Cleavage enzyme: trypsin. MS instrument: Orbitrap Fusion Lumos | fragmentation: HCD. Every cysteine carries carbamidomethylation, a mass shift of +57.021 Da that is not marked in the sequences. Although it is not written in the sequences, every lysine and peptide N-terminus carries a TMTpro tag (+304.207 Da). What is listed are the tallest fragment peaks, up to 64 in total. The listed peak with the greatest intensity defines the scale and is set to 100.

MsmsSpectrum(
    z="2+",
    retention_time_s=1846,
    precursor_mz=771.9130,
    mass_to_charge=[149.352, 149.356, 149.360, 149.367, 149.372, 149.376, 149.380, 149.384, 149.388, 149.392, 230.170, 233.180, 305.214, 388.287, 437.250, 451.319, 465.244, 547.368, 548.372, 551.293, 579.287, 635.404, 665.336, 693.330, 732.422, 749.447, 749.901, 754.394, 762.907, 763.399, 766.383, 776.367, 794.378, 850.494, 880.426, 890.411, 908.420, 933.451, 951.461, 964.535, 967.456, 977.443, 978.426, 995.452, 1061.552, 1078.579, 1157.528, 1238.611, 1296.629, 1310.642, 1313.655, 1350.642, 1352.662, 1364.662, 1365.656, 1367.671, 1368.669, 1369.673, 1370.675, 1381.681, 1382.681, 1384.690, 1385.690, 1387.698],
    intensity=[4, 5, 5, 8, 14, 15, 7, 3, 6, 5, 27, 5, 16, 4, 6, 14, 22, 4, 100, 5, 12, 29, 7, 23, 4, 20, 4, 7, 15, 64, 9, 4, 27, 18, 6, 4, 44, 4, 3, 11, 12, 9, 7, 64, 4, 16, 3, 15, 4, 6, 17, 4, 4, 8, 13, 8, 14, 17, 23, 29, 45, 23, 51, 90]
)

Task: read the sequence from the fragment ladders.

The neutral mass calculated from the precursor m/z 771.9130 and charge 2+ is 1541.811 Da.

y ladder from the C-terminus, baseline water + proton = 19.018:
y1 451.319: +432.301 = K(+304.21)
y2 548.372: +97.053 = P
y3 635.404: +87.032 = S
y4 749.447: +114.043 = N
y5 850.494: +101.047 = T
y6 964.535: +114.041 = N
y7 1078.579: +114.044 = N
Mass difference, last y ion to MH+: 464.24 = C(+57.02) with the terminal +304.21

With a proton (1.007) as the starting point, the b ladder from the N-terminus reads:
b1 465.244: +464.237 = C(+57.02) with the terminal +304.21
b2 579.287: +114.043 = N
b3 693.330: +114.043 = N
b4 794.378: +101.048 = T
b5 908.420: +114.042 = N
b6 995.452: +87.032 = S
Taking water and the last b ion from MH+ leaves 529.36 = a gap that fits K(+304.21) + P (order open)

The peptide matched here is CNNTNSPK; its mass is calculated as 1541.812 Da.

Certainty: firm
Ion assignments: 305.214 (whole tag); 437.250 (a1); 451.319 (y1); 465.244 (b1); 548.372 (y2); 551.293 (a2); 579.287 (b2); 635.404 (y3); 665.336 (a3); 693.330 (b3); 732.422 (y4-NH3); 749.447 (y4); 762.907 (precursor-H2O 2+); 763.399 (precursor-NH3 2+); 766.383 (a4); 776.367 (b4-H2O); 794.378 (b4); 850.494 (y5); 880.426 (a5); 890.411 (b5-H2O); 908.420 (b5); 964.535 (y6); 967.456 (a6); 977.443 (b6-H2O); 978.426 (b6-NH3); 995.452 (b6); 1061.552 (y7-NH3); 1078.579 (y7)